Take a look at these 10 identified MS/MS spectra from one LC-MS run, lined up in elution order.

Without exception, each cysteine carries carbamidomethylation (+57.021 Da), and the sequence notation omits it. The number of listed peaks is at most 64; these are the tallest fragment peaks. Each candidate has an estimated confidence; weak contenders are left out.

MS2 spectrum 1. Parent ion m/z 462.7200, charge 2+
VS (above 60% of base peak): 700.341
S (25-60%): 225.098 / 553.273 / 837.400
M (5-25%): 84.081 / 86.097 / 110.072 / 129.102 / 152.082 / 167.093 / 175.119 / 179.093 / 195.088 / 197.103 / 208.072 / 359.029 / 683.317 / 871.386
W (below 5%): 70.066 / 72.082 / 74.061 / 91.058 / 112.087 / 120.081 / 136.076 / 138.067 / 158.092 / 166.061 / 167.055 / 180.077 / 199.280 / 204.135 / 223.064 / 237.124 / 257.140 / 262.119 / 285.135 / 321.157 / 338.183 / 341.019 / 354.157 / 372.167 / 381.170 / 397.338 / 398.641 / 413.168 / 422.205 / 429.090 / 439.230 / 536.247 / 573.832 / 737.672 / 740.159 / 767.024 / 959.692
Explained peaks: 74.061 [imm T] | 110.072 [imm H] | 112.087 [imm R-NH3] | 120.081 [imm F] | 136.076 [imm Y] | 158.092 [y1-NH3] | 175.119 [y1] | 197.103 [a2] | 225.098 [b2] | 257.140 [int. HF-CO] | 262.119 [int. FN] | 285.135 [int. HF] | 321.157 [y2-NH3] | 338.183 [y2] | 354.157 [b3-H2O] | 372.167 [b3] | 422.205 [y3-NH3] | 439.230 [y3] | 536.247 [y4-NH3] | 553.273 [y4] | 683.317 [y5-NH3] | 700.341 [y5] | 837.400 [y6]
Sequences that fit: {"SHFNTYR": 0.99}

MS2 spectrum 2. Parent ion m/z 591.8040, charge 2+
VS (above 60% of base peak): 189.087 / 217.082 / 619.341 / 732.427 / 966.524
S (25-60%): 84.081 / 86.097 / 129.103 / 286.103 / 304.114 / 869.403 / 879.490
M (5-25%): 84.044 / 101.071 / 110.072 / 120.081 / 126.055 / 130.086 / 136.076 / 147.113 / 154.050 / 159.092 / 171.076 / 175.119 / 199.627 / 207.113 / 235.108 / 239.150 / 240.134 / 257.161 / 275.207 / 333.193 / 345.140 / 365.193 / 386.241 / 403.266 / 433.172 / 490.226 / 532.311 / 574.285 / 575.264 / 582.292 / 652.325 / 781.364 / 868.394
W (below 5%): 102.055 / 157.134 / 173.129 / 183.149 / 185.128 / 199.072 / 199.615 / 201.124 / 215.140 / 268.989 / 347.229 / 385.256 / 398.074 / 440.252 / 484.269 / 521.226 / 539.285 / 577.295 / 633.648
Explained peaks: 84.044 [imm E-H2O] | 84.081 [imm K-NH3] | 86.097 [imm L/I] | 101.071 [imm Q] | 102.055 [imm E] | 120.081 [imm F] | 129.103 [y1-H2O] | 130.086 [y1-NH3] | 147.113 [y1] | 173.129 [int. LS-CO] | 189.087 [a2] | 199.072 [b2-H2O] | 201.124 [int. LS] | 207.113 [int. SF-CO] | 217.082 [b2] | 235.108 [int. SF] | 257.161 [int. QK] | 275.207 [y2] | 286.103 [b3-H2O] | 304.114 [b3] | 345.140 [int. SEQ] | 385.256 [y3-H2O] | 386.241 [y3-NH3] | 403.266 [y3] | 433.172 [b4-H2O] | 440.252 [y7++] | 532.311 [y4] | 539.285 [y9-H2O++] | 619.341 [y5] | 732.427 [y6] | 879.490 [y7] | 966.524 [y8]
Sequences that fit: {"SESFLSEQKK": 0.99}

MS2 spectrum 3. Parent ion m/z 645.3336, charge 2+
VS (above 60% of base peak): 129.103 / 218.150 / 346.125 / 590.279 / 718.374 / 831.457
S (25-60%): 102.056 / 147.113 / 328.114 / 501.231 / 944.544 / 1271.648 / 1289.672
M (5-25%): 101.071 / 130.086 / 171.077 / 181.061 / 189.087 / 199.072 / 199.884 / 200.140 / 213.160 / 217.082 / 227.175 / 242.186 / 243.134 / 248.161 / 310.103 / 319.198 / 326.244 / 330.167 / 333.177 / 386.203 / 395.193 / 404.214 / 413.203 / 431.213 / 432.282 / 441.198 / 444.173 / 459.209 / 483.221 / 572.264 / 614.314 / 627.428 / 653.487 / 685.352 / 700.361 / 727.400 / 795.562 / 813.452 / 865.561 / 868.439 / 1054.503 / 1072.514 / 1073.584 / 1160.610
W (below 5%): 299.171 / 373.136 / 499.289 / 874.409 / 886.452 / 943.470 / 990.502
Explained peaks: 102.056 [a1] | 129.103 [y1-H2O] | 130.086 [y1-NH3] | 147.113 [y1] | 189.087 [a2] | 199.072 [b2-H2O] | 200.140 [y2-H2O] | 217.082 [b2] | 218.150 [y2] | 227.175 [int. IL] | 242.186 [int. LK] | 243.134 [int. EI] | 328.114 [b3-H2O] | 330.167 [int. SEI] | 333.177 [y3] | 346.125 [b3] | 373.136 [int. GEAD] | 386.203 [y4-H2O] | 404.214 [y4] | 431.213 [a4] | 441.198 [b4-H2O] | 459.209 [b4] | 572.264 [y6-H2O] | 590.279 [y6] | 700.361 [y7-H2O] | 718.374 [y7] | 813.452 [y8-H2O] | 831.457 [y8] | 868.439 [b8-H2O] | 886.452 [b8] | 944.544 [y9] | 1054.503 [b10-H2O] | 1072.514 [b10] | 1073.584 [y10] | 1160.610 [y11]
Sequences that fit: {"ESEILKGEADAK": 0.99}

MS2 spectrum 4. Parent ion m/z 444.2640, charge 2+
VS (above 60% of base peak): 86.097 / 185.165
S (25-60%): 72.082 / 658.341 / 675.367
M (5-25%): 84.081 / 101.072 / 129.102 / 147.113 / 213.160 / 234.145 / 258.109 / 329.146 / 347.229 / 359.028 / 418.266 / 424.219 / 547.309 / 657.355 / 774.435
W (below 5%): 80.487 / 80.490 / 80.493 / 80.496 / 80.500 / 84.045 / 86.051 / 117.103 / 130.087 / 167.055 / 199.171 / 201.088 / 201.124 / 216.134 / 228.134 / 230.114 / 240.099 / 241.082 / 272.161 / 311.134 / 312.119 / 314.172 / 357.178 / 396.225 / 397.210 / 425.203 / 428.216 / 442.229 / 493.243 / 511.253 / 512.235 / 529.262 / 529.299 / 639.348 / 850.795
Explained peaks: 72.082 [imm V] | 84.045 [imm E-H2O] | 84.081 [imm K-NH3] | 86.097 [imm L/I] | 101.072 [imm Q] | 129.102 [y1-H2O] | 130.087 [y1-NH3] | 147.113 [y1] | 185.165 [a2] | 201.088 [int. EA] | 201.124 [y4-NH3++] | 213.160 [b2] | 216.134 [y2-H2O] | 228.134 [int. VQ] | 230.114 [int. QE-CO] | 234.145 [y2] | 240.099 [int. QE-H2O] | 258.109 [int. QE] | 272.161 [int. ALS] | 311.134 [int. QEA-H2O] | 314.172 [int. EAL] | 329.146 [int. QEA] | 347.229 [y3] | 357.178 [int. VQE] | 418.266 [y4] | 428.216 [int. VQEA] | 442.229 [int. QEAL] | 529.299 [y5-H2O] | 547.309 [y5] | 657.355 [y6-H2O] | 658.341 [y6-NH3] | 675.367 [y6] | 774.435 [y7]
Sequences that fit: {"LVQEALSK": 0.99}

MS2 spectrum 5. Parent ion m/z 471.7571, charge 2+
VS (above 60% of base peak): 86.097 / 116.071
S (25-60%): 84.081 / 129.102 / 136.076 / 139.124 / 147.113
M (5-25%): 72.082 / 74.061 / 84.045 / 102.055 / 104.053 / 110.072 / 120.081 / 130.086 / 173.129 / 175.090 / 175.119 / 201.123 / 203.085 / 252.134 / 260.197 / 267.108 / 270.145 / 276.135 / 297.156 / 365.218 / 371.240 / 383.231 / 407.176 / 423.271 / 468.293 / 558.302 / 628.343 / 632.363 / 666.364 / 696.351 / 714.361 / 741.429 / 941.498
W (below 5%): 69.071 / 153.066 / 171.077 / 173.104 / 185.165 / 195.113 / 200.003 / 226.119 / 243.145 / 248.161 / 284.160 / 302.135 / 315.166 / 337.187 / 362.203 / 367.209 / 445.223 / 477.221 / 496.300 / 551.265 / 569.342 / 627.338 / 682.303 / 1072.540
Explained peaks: 74.061 [imm T] | 84.081 [imm K-NH3] | 86.097 [imm L/I] | 104.053 [imm M] | 116.071 [y1] | 175.090 [a2] | 203.085 [b2] | 252.134 [int. PAT-H2O] | 270.145 [int. PAT] | 362.203 [y7-NH3++] | 383.231 [y4-H2O] | 445.223 [b4] | 696.351 [b7-H2O] | 714.361 [b7]
Sequences that fit: {"MANKPATIP": 0.95}

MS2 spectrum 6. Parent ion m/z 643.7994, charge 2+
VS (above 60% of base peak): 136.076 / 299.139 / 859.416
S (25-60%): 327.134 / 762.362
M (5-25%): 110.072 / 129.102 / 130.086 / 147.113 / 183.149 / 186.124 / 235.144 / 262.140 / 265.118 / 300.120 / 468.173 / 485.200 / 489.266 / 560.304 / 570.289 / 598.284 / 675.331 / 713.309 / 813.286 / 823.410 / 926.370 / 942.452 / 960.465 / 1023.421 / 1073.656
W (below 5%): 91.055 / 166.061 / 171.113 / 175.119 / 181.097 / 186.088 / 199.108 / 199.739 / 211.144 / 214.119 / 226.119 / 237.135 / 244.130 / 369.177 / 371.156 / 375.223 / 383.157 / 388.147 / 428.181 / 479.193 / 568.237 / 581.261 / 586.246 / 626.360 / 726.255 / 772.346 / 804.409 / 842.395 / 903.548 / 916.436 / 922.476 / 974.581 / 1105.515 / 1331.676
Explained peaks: 129.102 [y1-H2O] | 130.086 [y1-NH3] | 136.076 [imm Y] | 147.113 [y1] | 171.113 [int. TP-CO] | 181.097 [int. TP-H2O] | 186.088 [int. AN] | 199.108 [int. TP] | 244.130 [y2-H2O] | 262.140 [y2] | 265.118 [int. YT] | 299.139 [a2] | 300.120 [int. PSD] | 327.134 [b2] | 371.156 [int. PSDA] | 375.223 [y3] | 388.147 [int. SDAN] | 428.181 [b3] | 485.200 [int. PSDAN] | 489.266 [y4] | 560.304 [y5] | 598.284 [int. PSDANI] | 675.331 [y6] | 762.362 [y7] | 842.395 [y8-NH3] | 859.416 [y8] | 942.452 [y9-H2O] | 960.465 [y9] | 1105.515 [y10-H2O]
Sequences that fit: {"YYTPSDANIDK": 0.99}

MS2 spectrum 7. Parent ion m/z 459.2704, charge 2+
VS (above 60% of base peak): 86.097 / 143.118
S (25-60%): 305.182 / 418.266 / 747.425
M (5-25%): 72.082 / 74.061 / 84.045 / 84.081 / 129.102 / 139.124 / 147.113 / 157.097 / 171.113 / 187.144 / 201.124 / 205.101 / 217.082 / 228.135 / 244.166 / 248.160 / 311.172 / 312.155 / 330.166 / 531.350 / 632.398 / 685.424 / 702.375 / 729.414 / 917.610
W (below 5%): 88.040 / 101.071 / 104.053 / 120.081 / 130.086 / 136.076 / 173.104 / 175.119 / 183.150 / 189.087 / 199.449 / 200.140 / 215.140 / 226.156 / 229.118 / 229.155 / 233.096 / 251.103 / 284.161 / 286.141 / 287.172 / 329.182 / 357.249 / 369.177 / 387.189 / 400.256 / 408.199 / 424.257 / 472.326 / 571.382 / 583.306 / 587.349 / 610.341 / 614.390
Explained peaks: 74.061 [imm T] | 84.081 [imm K-NH3] | 86.097 [imm L/I] | 88.040 [imm D] | 129.102 [y1-H2O] | 130.086 [y1-NH3] | 143.118 [a2] | 147.113 [y1] | 171.113 [b2] | 189.087 [int. DT-CO] | 201.124 [y4-NH3++] | 217.082 [int. DT] | 229.118 [int. LD] | 248.160 [y2] | 286.141 [b3] | 287.172 [y3-H2O] | 305.182 [y3] | 369.177 [b4-H2O] | 387.189 [b4] | 400.256 [y4-H2O] | 418.266 [y4] | 531.350 [y5] | 614.390 [y6-H2O] | 632.398 [y6] | 729.414 [y7-H2O] | 747.425 [y7]
Sequences that fit: {"GLDTIIGTK": 0.99}
Apparently also in the isolation window: TIDDLALR (2+), giving 175.119 [y1] | 215.140 [b2] | 330.166 [b3] | 472.326 [y4] | 587.349 [y5] | 702.375 [y6]

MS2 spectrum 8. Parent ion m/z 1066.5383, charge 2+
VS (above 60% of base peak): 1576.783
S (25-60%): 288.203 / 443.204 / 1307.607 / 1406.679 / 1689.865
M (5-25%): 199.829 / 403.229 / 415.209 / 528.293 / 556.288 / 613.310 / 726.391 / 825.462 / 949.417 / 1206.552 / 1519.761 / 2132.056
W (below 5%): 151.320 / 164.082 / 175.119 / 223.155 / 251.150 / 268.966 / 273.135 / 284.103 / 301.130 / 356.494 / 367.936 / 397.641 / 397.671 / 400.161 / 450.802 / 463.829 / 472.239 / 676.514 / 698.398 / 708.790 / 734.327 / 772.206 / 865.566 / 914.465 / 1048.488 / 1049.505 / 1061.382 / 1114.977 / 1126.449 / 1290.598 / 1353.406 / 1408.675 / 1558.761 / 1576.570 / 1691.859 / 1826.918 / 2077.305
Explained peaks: 175.119 [y1] | 223.155 [int. HI-CO] | 251.150 [int. HI] | 273.135 [int. YH-CO] | 288.203 [y2] | 301.130 [int. YH] | 403.229 [y3] | 415.209 [a4] | 443.204 [b4] | 528.293 [a5] | 556.288 [b5] | 613.310 [b6] | 698.398 [a7] | 726.391 [b7] | 734.327 [y6] | 825.462 [b8] | 949.417 [y8] | 1048.488 [y9] | 1206.552 [y11] | 1307.607 [y12] | 1406.679 [y13] | 1519.761 [y14] | 1558.761 [y15-H2O] | 1576.783 [y15] | 1689.865 [y16] | 1826.918 [y17] | 2132.056 [precursor]
Sequences that fit: {"AAYHIGIVTGTVSQSEDDLR": 0.99}

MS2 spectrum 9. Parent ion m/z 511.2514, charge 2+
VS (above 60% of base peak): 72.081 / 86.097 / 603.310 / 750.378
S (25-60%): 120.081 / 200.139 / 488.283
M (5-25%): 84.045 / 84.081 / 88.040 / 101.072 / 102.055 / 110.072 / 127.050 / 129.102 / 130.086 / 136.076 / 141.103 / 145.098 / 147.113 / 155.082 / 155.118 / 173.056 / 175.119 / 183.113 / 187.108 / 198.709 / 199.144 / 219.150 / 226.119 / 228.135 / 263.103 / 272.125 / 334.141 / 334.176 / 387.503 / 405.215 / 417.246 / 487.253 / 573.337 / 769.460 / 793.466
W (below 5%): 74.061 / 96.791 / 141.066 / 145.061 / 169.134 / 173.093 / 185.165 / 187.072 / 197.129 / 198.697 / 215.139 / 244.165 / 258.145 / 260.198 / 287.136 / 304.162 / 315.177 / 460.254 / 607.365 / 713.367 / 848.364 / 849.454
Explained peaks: 72.081 [imm V] | 84.045 [imm E-H2O] | 86.097 [imm L/I] | 88.040 [imm D] | 102.055 [imm E] | 120.081 [imm F] | 145.061 [a2] | 173.056 [b2] | 175.119 [y1] | 187.072 [int. DA] | 263.103 [int. FD] | 272.125 [b3] | 287.136 [y2-NH3] | 304.162 [y2] | 334.141 [int. FDA] | 417.246 [y3] | 488.283 [y4] | 603.310 [y5] | 750.378 [y6] | 849.454 [y7]
Sequences that fit: {"GDVFDAIER": 0.99}

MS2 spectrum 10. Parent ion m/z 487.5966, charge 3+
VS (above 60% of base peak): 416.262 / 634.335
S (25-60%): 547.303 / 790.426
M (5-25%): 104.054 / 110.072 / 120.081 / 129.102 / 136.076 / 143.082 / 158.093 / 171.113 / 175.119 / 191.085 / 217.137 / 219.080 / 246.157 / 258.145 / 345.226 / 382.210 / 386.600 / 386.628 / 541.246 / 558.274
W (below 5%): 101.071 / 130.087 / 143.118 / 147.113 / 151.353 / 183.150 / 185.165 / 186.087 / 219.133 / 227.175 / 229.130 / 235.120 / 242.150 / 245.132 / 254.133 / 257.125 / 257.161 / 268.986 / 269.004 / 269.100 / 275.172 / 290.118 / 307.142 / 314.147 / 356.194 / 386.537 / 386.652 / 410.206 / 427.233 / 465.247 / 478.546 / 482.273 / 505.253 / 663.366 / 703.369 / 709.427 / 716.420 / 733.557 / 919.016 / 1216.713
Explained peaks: 104.054 [imm M] | 143.118 [a2] | 158.093 [y1-NH3] | 171.113 [b2] | 175.119 [y1] | 186.087 [int. AN] | 191.085 [int. SM-CO] | 217.137 [int. ML-CO] | 219.080 [int. SM] | 229.130 [y2-NH3] | 242.150 [b3] | 245.132 [int. ML] | 246.157 [y2] | 257.125 [int. ANA] | 290.118 [int. SMA] | 314.147 [int. GANA] | 345.226 [y3] | 356.194 [b4] | 410.206 [b5-NH3] | 416.262 [y4] | 427.233 [b5] | 541.246 [b6-NH3] | 547.303 [y5] | 558.274 [b6] | 634.335 [y6] | 790.426 [y8]
Sequences that fit: {"LGANAMLGVSMAVAR": 0.99}

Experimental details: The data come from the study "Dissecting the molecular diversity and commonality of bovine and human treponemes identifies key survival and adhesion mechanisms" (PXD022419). Conditions of this sample: organism: Treponema phagedenis; material: cell pellet. Cleaved with trypsin. Analysis was carried out on Q Exactive.